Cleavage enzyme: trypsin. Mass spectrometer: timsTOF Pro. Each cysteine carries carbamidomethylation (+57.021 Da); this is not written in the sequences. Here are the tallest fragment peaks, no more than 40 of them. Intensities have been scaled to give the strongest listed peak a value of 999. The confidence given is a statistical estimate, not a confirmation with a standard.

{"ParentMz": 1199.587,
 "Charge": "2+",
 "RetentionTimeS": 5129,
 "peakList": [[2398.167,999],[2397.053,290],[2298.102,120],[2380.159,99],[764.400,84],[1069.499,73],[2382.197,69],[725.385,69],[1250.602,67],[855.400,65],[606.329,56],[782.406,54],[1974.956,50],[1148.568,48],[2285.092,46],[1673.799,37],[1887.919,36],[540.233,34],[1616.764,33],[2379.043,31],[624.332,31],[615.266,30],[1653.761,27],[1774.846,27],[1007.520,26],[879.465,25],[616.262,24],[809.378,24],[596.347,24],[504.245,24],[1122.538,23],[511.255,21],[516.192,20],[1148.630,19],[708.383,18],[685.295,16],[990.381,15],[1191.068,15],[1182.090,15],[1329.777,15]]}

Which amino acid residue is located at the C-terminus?
R, that is, arginine.

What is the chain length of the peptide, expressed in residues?
22 residues in total.

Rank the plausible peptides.
IFYSITGPGADQPPVGLFTM[Oxidation]DR, near certain, 99%

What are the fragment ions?
511.255 [b4] | 596.347 [a5] | 606.329 [b5-H2O] | 624.332 [b5] | 685.295 [y5] | 725.385 [b6] | 764.400 [b7-H2O] | 782.406 [b7] | 855.400 [y7] | 879.465 [b8] | 1007.520 [b10] | 1069.499 [y20^2] | 1122.538 [b11] | 1148.568 [y10] | 1191.068 [precursor-NH3^2] | 1250.602 [b12] | 1616.764 [y15] | 1673.799 [y16] | 1774.846 [y17] | 1887.919 [y18] | 1974.956 [y19] | 2285.092 [y21] | 2398.167 [precursor]

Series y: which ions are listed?
y5, y7, y10, y15, y16, y17, y18, y19, y20 and y21.